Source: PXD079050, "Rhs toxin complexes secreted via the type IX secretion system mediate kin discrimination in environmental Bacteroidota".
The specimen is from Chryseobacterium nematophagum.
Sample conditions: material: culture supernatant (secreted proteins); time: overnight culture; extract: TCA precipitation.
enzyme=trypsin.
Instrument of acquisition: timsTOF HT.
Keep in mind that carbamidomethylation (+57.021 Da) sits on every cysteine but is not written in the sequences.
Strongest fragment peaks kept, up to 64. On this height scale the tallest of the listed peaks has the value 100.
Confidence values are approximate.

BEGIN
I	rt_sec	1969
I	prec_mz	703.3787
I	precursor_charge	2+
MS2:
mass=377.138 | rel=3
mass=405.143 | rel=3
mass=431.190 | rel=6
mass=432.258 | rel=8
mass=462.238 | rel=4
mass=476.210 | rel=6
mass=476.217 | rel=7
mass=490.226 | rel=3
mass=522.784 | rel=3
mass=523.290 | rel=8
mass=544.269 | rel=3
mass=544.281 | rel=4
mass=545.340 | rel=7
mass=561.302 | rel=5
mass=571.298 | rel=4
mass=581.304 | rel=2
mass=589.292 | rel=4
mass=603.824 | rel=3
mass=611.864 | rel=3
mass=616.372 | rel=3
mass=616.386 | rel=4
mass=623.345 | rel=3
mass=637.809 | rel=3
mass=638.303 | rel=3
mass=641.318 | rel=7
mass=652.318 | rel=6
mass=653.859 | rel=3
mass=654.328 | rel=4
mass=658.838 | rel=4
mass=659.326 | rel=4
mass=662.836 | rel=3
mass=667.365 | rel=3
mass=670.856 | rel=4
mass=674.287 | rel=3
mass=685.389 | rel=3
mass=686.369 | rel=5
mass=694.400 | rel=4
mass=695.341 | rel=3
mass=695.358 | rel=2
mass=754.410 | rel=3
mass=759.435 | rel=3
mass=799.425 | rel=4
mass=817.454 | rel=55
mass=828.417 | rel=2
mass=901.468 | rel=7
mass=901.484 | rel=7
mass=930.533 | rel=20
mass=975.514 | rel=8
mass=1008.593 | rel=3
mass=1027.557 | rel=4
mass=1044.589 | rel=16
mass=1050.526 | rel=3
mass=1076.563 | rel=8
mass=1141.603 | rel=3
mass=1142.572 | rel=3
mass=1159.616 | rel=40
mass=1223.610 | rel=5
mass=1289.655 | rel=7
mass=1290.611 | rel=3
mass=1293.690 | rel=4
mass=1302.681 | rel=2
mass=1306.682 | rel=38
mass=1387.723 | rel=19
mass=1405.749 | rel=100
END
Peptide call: VFDNINSALKER
Probability correct: 0.99
Also possible: n/a
Mods: none; Molecular formula: C61H100N18O20; Mass error: +4.8 ppm; Explained intensity: 63%; Cleavages seen: 8 of 11; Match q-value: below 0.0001; Stretches of unproven order: N6-S7, K10-R12
Peaks accounted for: [(432.258, "y3"), (476.217, "b4"), (522.784, "y9++"), (545.340, "y4"), (561.302, "a5"), (571.298, "b5-H2O"), (589.292, "b5"), (616.372, "y5"), (685.389, "y6-H2O"), (817.454, "y7"), (930.533, "y8"), (1027.557, "y9-NH3"), (1044.589, "y9"), (1141.603, "y10-H2O"), (1142.572, "y10-NH3"), (1159.616, "y10"), (1289.655, "y11-NH3"), (1306.682, "y11"), (1405.749, "prec")]